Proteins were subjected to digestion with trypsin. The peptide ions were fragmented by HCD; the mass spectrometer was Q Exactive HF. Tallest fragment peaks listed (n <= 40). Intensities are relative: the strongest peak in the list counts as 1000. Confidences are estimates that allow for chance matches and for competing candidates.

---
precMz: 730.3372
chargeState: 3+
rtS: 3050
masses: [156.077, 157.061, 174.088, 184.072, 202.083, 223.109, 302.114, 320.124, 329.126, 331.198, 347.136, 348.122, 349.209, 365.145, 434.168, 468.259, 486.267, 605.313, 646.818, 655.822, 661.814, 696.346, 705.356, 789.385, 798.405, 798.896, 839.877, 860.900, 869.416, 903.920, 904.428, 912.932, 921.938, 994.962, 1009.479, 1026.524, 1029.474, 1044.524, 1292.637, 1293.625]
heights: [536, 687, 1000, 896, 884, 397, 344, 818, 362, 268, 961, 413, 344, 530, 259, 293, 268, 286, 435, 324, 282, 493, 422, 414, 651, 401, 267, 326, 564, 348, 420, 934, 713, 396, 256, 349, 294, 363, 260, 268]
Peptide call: no confident match